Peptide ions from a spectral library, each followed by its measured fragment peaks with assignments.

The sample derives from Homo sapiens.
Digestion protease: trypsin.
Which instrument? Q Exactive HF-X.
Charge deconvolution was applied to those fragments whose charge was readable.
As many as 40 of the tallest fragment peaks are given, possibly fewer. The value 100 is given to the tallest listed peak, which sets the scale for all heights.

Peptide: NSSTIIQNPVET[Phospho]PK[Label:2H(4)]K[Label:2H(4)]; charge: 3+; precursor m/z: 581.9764
200.1398 88
202.0826 29 b2
215.1392 9 int(TI)
228.1344 10
230.1805 8 int(PK[Label:2H(4)])
242.1506 16 int(IQ)
243.1089 9 int(QN)
278.1138 8
283.2582 13 y2
284.1609 16
305.2128 13
354.1422 8
361.1503 15
372.1522 17 b4-H2O
380.3128 15 y3
463.3499 9 y4-H3PO4
467.2287 8
485.2307 22
509.2983 8
564.2964 12
592.3907 10 y5-H3PO4
690.3643 11 y5
700.8958 8
788.5171 46 y7-H3PO4
885.4916 13
886.4910 80 y7
902.5631 21 y8-H3PO4
1000.5348 30 y8
1012.5949 10
1013.5869 12
1023.4580 8
1030.6096 8 y9-H3PO4
1111.5615 16 y9-NH3
1136.5437 18
1192.6895 11
1240.6899 8
1401.7736 9
1418.7946 100
1516.7645 11
1516.7753 18
ID confidence: 99%

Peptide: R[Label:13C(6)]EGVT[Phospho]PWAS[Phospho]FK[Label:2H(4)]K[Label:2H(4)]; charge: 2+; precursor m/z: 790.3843
292.1711 3 b2
310.1822 4
420.2668 3 a4
448.2616 4 b4
462.3150 3
499.3481 2 y4-H3PO4
531.2992 30 b5-H3PO4
536.2791 2
558.2766 3
570.3862 3 y5-H3PO4
655.3320 3
668.3582 3 y5
703.3910 2
716.4050 6
814.4337 2 b7-H3PO4
853.5193 19 y7-H3PO4
864.4521 7
885.4659 3 b8-H3PO4
912.4139 2 b7
951.4963 4 y7
983.4485 2 b8
1017.4947 10
1073.5638 5
1101.5623 7
1119.5688 4
1171.5439 3
1189.6241 5
1199.5319 4 b10-H3PO4
1233.6796 9
1251.6912 9
1270.6703 3
1349.6693 3
1365.7961 18
1383.8105 100
1401.8202 28
1427.8187 6
1463.7711 11
1481.7864 60
1499.8011 3
1579.8494 64
ID confidence: 99%

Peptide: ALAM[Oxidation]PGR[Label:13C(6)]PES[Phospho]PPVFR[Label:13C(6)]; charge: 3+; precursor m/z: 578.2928
202.0538 8
219.0795 8 int(AM[Oxidation])
256.1657 28 b3
300.9933 3
317.2038 8 int(PGR[Label:13C(6)])
328.2080 3 y2
360.1593 3
403.2003 3 b4
475.7621 4
524.3140 4
530.3026 2
568.3261 3 y10-H3PO4++
607.8468 4
608.3403 4
612.3198 30
620.3769 2
621.3834 61 y5
658.3729 3
667.3723 2
695.3777 2
699.3738 2
707.3631 3 y12-CH4SO++
739.3525 5 y12++
759.3556 3
766.3942 7
830.3953 10
916.5008 10 y8-H3PO4
1014.4847 3 y8
1163.6316 10
1232.6959 100 y11-H3PO4
1250.7070 29
1330.6724 67 y11
1379.7411 13 y12-H3PO4
1386.7668 24
1404.7845 7
1450.7678 23 y13-H3PO4
1468.7814 9
1484.7539 13 y13-CH4SO
1548.7479 11 y13
1668.8672 5
ID confidence: 99%

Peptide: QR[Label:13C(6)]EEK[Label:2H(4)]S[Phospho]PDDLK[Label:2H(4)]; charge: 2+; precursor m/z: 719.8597
264.2224 16 y2
328.1147 3 int(PDD)
379.2495 7 y3
530.7493 3
573.3159 4 y5-H2O
588.2500 2 b9++
591.3301 20 y5
622.2689 3
642.3391 3
653.8517 2
660.3531 7 y6-H3PO4
663.3824 3 b5-H2O
664.3705 4 b5-NH3
680.3841 4
681.3937 15 b5
715.3789 2
732.4037 8
733.3937 4
750.4149 10 b6-H3PO4
962.4943 7 b8-H3PO4
980.5036 3
1031.5184 2
1058.5085 7
1060.4966 7
1077.5219 19 b9-H3PO4
1096.5354 5
1157.4766 3
1158.4763 3 b9-NH3
1162.6074 3
1172.5880 11
1190.6057 16 b10-H3PO4
1208.6233 6
1241.6790 5
1304.7100 9
1322.7177 71
1340.7363 100
1357.7430 5
1402.6768 5
1419.6967 8
1421.6887 15
ID confidence: 99%